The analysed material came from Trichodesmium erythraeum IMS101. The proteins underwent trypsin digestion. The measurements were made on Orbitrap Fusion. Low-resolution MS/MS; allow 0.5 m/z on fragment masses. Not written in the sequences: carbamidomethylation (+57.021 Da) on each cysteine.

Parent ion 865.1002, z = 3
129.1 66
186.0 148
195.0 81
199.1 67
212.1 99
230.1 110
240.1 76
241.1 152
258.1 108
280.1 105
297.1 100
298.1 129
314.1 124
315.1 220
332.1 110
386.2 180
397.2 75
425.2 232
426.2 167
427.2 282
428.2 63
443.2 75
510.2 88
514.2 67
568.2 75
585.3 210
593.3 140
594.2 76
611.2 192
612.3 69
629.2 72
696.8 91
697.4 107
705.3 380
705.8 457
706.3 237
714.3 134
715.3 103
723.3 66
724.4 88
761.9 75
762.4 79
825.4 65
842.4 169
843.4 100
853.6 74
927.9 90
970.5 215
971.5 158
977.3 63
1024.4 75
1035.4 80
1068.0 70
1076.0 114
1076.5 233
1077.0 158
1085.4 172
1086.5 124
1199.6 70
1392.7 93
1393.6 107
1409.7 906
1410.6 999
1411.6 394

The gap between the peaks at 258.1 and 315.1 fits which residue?
Here the gap is 57.0, a match for glycine (G) with its residue mass of 57.0.

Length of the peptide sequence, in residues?
Length: 23 residues.

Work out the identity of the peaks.
* 230.1 = a2
* 240.1 = b2-H2O
* 241.1 = b2-NH3
* 258.1 = b2
* 297.1 = b3-H2O
* 298.1 = b3-NH3
* 315.1 = b3
* 386.2 = y3
* 425.2 = b4-H2O
* 443.2 = b4
* 514.2 = y4
* 568.2 = y5-NH3
* 585.3 = y5
* 593.3 = b11²⁺
* 696.8 = y12-NH3²⁺ or y12-H2O²⁺
* 705.8 = y12²⁺
* 714.3 = y6
* 723.3 = b7-NH3
* 762.4 = y13²⁺
* 825.4 = y7-NH3
* 842.4 = y7
* 843.4 = y7 M+1
* 927.9 = y16²⁺
* 970.5 = y8
* 971.5 = y8 M+1
* 977.3 = y17²⁺
* 1076.5 = y19²⁺
* 1085.4 = y9
* 1086.5 = y9 M+1
* 1392.7 = y12-NH3
* 1409.7 = y12
* 1410.6 = y12 M+1

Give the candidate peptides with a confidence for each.
1. QEGQPTVETTIPNLDKQEAQPNR (confidence 99%)